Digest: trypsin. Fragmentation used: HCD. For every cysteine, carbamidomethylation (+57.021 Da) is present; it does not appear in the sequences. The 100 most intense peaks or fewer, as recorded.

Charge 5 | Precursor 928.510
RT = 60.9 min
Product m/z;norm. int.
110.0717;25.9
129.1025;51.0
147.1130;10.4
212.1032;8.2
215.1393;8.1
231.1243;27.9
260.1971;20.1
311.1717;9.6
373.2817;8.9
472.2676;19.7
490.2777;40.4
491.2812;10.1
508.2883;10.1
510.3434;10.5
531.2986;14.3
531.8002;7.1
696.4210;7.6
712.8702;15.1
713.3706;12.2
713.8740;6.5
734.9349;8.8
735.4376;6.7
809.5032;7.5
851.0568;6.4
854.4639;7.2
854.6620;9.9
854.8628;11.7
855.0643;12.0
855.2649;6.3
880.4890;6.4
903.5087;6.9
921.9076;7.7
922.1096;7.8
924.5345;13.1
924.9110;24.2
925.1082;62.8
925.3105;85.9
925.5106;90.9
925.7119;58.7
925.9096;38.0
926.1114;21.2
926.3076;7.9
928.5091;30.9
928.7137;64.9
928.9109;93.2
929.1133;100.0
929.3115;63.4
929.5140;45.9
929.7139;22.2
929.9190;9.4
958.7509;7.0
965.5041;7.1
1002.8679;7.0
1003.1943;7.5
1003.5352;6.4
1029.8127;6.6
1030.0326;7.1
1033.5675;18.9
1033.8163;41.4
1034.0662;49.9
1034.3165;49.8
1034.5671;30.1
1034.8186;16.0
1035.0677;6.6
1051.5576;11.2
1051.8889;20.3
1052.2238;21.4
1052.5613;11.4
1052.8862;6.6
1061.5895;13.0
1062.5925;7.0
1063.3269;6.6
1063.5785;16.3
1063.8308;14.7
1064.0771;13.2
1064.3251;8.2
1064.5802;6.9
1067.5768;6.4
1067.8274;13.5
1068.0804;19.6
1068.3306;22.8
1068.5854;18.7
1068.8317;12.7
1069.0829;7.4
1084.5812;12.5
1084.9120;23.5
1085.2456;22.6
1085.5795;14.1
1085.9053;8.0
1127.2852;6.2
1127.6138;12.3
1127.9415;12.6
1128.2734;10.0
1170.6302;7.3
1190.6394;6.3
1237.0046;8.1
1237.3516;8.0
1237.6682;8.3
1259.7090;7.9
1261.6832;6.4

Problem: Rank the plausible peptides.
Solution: ELKHPNVISLQKVFLSHADRKVWLLFDYAEHDLWHIIK (secure)

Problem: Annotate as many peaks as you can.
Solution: {"929.11": "precursor^5+ M+3", "928.91": "precursor^5+ M+2", "925.51": "precursor-NH3^5+ M+2", "925.31": "precursor-NH3^5+ M+1", "928.71": "precursor^5+ M+1", "925.11": "precursor-NH3^5+", "925.71": "precursor-NH3^5+ M+3", "129.10": "y(1)-H2O", "490.28": "b(4)-H2O", "928.51": "precursor^5+", "110.07": "Imm-H", "924.91": "precursor-H2O^5+", "1084.91": "y(26)^3+ M+1", "1085.25": "y(26)^3+ M+2", "1052.22": "y(25)^3+ M+2", "1051.89": "y(25)^3+ M+1", "260.20": "y(2)", "712.87": "y(11)^2+", "531.30": "y(8)^2+", "1085.58": "y(26)^3+ M+3", "924.53": "y(7)", "1061.59": "y(8)", "1127.94": "y(27)^3+ M+2", "1084.58": "y(26)^3+", "1127.61": "y(27)^3+ M+1", "713.37": "y(11)^2+ M+1", "855.06": "y(35)^5+ M+3", "854.86": "y(35)^5+ M+2", "1052.56": "y(25)^3+ M+3", "1051.56": "y(25)^3+", "510.34": "y(4)", "147.11": "y(1)", "491.28": "b(4)-H2O M+1", "508.29": "b(4)", "1128.27": "y(27)^3+ M+3", "854.66": "y(35)^5+ M+1", "311.17": "int(PNV)", "373.28": "y(3)", "734.93": "b(13)-H2O^2+", "215.14": "a(2)", "1259.71": "b(11)", "696.42": "y(5)", "809.50": "y(6)", "854.46": "y(35)^5+", "531.80": "y(8)^2+ M+1", "1062.59": "y(8) M+1", "735.44": "b(13)-H2O^2+ M+1", "713.87": "y(11)^2+ M+2", "1261.68": "y(10)", "1190.64": "y(9)", "1127.29": "y(27)^3+"}